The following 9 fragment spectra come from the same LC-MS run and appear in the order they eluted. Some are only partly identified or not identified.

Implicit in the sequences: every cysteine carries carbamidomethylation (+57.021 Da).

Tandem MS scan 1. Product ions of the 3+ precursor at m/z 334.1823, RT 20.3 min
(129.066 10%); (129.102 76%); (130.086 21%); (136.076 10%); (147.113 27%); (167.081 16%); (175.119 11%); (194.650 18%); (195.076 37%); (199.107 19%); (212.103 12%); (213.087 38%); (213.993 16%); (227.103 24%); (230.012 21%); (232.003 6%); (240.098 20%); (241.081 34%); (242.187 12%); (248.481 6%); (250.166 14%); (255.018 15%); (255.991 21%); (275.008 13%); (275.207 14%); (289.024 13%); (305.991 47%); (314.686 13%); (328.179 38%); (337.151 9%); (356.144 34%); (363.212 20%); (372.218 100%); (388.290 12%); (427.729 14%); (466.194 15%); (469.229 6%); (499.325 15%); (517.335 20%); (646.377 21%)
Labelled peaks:
129.10: y1-H2O
130.09: y1-NH3
147.11: y1
194.65: y3 2+
199.11: int(EP-CO)
227.10: int(EP)
240.10: b2-H2O
241.08: b2-NH3
242.19: int(LK)
248.48: y6 3+
250.17: y4-H2O 2+
275.21: y2
314.69: y5-H2O 2+
328.18: precursor-H2O 3+
337.15: b3-H2O
356.14: int(EPE)
363.21: y6-H2O 2+
372.22: y6 2+
388.29: y3
466.19: b4-H2O
469.23: int(PEEL)
499.33: y4-H2O
517.34: y4
646.38: y5
Call: QEPEELKK (confidence 0.99)
Backbone bonds with an ion: 6 of 7; Source protein: Outer dynein arm-docking complex subunit 4 (ODAD4, Q96NG3)

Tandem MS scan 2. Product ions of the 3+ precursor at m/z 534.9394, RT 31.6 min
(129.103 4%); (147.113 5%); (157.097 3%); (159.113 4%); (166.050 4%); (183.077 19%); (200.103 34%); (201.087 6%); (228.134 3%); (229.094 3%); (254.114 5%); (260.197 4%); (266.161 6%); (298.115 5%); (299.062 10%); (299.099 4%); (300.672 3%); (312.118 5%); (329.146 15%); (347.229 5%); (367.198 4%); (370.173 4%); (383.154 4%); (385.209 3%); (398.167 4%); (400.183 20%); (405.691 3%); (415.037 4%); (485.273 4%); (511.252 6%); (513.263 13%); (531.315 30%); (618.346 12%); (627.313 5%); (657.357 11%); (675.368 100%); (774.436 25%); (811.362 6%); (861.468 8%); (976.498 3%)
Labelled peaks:
129.10: y1-H2O
147.11: y1
157.10: int(VG)
183.08: b2-NH3
200.10: b2
201.09: int(EA)
228.13: int(IN)
260.20: y2
266.16: y5 2+
300.67: y6-H2O 2+
312.12: b3-NH3
329.15: b3
347.23: y3
383.15: b4-NH3
385.21: int(PSSI)
400.18: b4
485.27: a5
513.26: b5
531.32: y5
618.35: y6
627.31: b6
657.36: y7-H2O
675.37: y7
774.44: y8
811.36: b8-H2O
861.47: y9
976.50: y10
Call: AQEAINN[Deamidated]SVGSPSSIK (confidence 0.95)
Backbone bonds with an ion: 13 of 15; Source protein: Outer dynein arm-docking complex subunit 4 (ODAD4, Q96NG3)

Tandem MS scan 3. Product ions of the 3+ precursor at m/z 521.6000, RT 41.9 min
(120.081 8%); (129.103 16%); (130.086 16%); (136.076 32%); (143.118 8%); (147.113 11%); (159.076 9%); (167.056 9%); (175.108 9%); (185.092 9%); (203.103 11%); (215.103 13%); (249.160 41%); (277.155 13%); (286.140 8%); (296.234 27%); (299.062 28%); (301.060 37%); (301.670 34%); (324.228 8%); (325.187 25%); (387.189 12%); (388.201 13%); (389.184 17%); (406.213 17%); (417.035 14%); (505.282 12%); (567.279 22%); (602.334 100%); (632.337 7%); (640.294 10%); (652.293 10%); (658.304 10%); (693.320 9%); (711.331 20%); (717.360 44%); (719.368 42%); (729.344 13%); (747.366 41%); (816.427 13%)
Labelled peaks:
129.10: y1-H2O
130.09: y1-NH3
147.11: y1
159.08: int(TG)
175.11: a2
185.09: b2-H2O
203.10: b2
215.10: int(VD)
286.14: b3-H2O
301.67: y5 2+
325.19: int(PVQ)
387.19: int(TGLD)
388.20: y3-H2O
389.18: y3-NH3
406.21: y3
505.28: y4
602.33: y5
658.30: b7-H2O
717.36: y6
729.34: b8-H2O
816.43: y7
Call: TTTGLDSAVDPVQMK (confidence 0.90)
Backbone bonds with an ion: 7 of 14; Source protein: ATP-dependent zinc metalloprotease YME1L1 (YME1L1, Q96TA2)

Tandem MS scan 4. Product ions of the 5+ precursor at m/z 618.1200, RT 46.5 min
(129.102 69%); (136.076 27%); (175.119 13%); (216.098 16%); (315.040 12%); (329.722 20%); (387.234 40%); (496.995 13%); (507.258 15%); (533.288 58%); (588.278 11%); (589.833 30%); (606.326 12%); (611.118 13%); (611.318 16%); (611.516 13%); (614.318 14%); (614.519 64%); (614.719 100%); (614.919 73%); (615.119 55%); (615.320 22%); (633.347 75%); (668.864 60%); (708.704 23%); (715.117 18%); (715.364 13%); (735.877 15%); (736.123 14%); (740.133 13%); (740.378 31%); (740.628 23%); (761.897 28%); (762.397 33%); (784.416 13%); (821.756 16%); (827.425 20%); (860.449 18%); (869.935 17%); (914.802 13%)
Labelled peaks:
136.08: Y immonium
175.12: y1
216.10: int(TN)
329.72: y5 2+
387.23: y6 2+
507.26: b4
533.29: y8 2+
589.83: y9 2+
606.33: b5
614.52: precursor-H2O 5+
614.72: precursor-NH3 5+
614.92: precursor-NH3 5+ iso1
615.12: precursor-NH3 5+ iso2
615.32: precursor-NH3 5+ iso3
633.35: y10 2+
668.86: y11 2+
708.70: y18 3+
761.90: y13 2+
762.40: y13 2+ iso1
869.94: y15 2+
Call: KTNYVEN[Deamidated]LKEKSEGEASLYEDRIITR (confidence 0.85); KTNYVENLKEKSEGEASLYEDRIITR with an M+1 precursor (confidence 0.05)
The extra dalton could be deamidation or an isotope peak.
Backbone bonds with an ion: 12 of 25; Source protein: Outer dynein arm-docking complex subunit 4 (ODAD4, Q96NG3)

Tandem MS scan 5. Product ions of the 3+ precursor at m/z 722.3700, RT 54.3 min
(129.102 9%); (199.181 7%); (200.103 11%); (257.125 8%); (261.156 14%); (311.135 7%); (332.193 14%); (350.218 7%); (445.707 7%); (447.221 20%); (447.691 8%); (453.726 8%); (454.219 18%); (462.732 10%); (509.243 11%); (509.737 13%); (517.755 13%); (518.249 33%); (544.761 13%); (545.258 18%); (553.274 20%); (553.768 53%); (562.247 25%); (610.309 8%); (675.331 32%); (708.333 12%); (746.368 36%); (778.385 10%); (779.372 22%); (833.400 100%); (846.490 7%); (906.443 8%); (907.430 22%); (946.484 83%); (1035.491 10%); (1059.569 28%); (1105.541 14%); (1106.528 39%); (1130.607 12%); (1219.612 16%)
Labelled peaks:
129.10: y1-H2O
200.10: int(AQ)
257.13: int(QQ)
261.16: y2
332.19: y3
350.22: b3
445.71: b8-NH3 2+
447.22: y4
454.22: b8 2+
509.24: b9-H2O 2+
509.74: b9-NH3 2+
518.25: b9 2+
544.76: b10-H2O 2+
545.26: b10-NH3 2+
553.77: b10 2+
562.25: y5
610.31: b11 2+
675.33: y6
708.33: b6
746.37: y7
779.37: b7
833.40: y8
907.43: b8
946.48: y9
1035.49: b9
1059.57: y10
1106.53: b10
1130.61: y11
1219.61: b11
Call: LVHNN[Deamidated]EAQQAIISALDDANK (confidence 0.50); LVHN[Deamidated]NEAQQAIISALDDANK (confidence 0.45)
Too few site-determining ions to place the modification firmly.
Source protein: Outer dynein arm-docking complex subunit 4 (ODAD4, Q96NG3)

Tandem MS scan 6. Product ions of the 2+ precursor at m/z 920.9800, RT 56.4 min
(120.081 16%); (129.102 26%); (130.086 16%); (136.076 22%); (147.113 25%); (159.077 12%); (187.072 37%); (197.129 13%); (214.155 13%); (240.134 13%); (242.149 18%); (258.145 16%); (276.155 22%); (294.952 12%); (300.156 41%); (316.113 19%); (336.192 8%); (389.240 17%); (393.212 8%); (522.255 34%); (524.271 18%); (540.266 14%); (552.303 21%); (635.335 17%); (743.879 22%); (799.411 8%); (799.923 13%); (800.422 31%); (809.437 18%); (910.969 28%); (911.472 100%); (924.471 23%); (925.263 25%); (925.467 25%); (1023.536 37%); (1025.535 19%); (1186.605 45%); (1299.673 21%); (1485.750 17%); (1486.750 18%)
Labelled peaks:
129.10: y1-H2O
130.09: y1-NH3
136.08: Y immonium
147.11: y1
159.08: int(GE-CO)
187.07: int(GE)
214.16: a2
242.15: b2
258.15: y2-H2O
276.16: y2
300.16: int(LGE)
389.24: y3
524.27: b5-NH3
552.30: y4
799.92: y13 2+
800.42: b7-NH3
809.44: y6
911.47: precursor-H2O 2+
924.47: y7
925.47: y7 iso1
1023.54: y8
1186.61: y9
1299.67: y10
1485.75: y12
1486.75: y12 iso1
Call: QLLGELYVDKEYLEK with an M+1 precursor (confidence 0.50); Q[Deamidated]LLGELYVDKEYLEK (confidence 0.40)
The extra dalton could be deamidation or an isotope peak.
Source protein: Outer dynein arm-docking complex subunit 4 (ODAD4, Q96NG3)

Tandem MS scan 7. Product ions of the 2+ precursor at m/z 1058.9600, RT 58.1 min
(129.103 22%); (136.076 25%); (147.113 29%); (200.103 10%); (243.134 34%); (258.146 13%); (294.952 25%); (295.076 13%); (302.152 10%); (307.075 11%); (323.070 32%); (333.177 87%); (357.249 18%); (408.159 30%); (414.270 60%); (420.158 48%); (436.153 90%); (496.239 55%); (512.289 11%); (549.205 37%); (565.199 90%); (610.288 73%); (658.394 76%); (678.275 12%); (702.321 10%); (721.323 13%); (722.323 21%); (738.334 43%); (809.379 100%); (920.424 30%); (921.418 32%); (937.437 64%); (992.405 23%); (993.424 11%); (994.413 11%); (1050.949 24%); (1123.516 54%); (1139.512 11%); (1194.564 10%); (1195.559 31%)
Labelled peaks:
129.10: y1-H2O
136.08: Y immonium
147.11: y1
200.10: int(QA)
243.13: int(LE)
258.15: y2-H2O
333.18: y3
496.24: y4
610.29: y5
721.32: y6-NH3
738.33: y6
809.38: y7
937.44: y8
994.41: b8
1123.52: y9
1194.56: y10
Call: CYLELDQ[Deamidated]AWQAQNYGEK (confidence 0.65); CYLELDQAWQAQNYGEK with an M+1 precursor (confidence 0.20)
The extra dalton could be deamidation or an isotope peak.
Source protein: Outer dynein arm-docking complex subunit 4 (ODAD4, Q96NG3)

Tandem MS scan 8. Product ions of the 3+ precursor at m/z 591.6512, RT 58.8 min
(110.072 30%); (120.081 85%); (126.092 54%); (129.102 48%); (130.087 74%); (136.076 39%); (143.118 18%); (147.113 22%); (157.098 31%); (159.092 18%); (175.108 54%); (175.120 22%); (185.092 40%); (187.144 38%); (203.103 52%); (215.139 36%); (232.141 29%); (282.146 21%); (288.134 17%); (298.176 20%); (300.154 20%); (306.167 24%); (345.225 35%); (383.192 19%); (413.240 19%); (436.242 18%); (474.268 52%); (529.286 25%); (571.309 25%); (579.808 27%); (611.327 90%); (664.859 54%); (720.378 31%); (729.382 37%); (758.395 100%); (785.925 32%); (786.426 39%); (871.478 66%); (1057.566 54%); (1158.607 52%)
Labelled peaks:
110.07: H immonium
120.08: F immonium
126.09: K(ac)-NH3 immonium
143.12: K(ac) immonium
159.09: W immonium
175.11: a2
175.12: y1
185.09: b2-H2O
187.14: int(TL-CO)
203.10: b2
215.14: int(TL)
232.14: y2
282.15: int(EK[Acetyl]-H2O)
288.13: int(TW)
298.18: b3-H2O
300.15: int(EK[Acetyl])
306.17: y5 2+
345.23: y3
413.24: int(LEK[Acetyl])
436.24: y7 2+
474.27: y4
529.29: y8 2+
579.81: y9 2+
611.33: y5
664.86: y10 2+
720.38: y11-H2O 2+
729.38: y11 2+
758.40: y6
785.93: y12 2+
786.43: y12 2+ iso1
871.48: y7
1057.57: y8
1158.61: y9
Call: TTLEK[Acetyl]TWLFHEIGR (confidence 0.99)
Backbone bonds with an ion: 12 of 13; Source protein: Outer dynein arm-docking complex subunit 4 (ODAD4, Q96NG3)

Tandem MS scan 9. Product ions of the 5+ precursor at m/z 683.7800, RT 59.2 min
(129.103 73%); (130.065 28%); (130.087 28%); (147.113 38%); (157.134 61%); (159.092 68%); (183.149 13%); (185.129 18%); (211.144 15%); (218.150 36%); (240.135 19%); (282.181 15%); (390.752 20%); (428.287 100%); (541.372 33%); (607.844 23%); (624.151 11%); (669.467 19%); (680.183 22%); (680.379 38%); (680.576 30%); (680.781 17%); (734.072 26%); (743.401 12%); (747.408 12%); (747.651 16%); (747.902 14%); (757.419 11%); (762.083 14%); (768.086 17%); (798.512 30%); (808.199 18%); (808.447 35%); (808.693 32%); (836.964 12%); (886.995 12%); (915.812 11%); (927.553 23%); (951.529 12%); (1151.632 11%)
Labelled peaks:
129.10: y1-H2O
130.09: y1-NH3
147.11: y1
157.13: a2
159.09: W immonium
183.15: int(IP-CO)
185.13: b2
211.14: int(IP)
218.15: y2
282.18: int(PLA)
390.75: y7-H2O 2+
428.29: y4
541.37: y5
607.84: y10 2+
669.47: y6
680.38: precursor-NH3 5+
680.58: precursor-NH3 5+ iso1
680.78: precursor-NH3 5+ iso2
757.42: y13 2+
768.09: b21 3+
798.51: y7
887.00: b16 2+
927.55: y8
951.53: b17 2+
Call: ALDNIGRVFARVGKFQQ[Deamidated]AIDTWEEKIPLAK (confidence 0.50); ALDNIGRVFARVGKFQQAIDTWEEKIPLAK with an M+1 precursor (confidence 0.20); ALDN[Deamidated]IGRVFARVGKFQQAIDTWEEKIPLAK (confidence 0.10); ALDNIGRVFARVGKFQ[Deamidated]QAIDTWEEKIPLAK (confidence 0.05)
Source protein: Outer dynein arm-docking complex subunit 4 (ODAD4, Q96NG3)

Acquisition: Organism: Homo sapiens. The sample was digested using trypsin. The fragmentation method was HCD.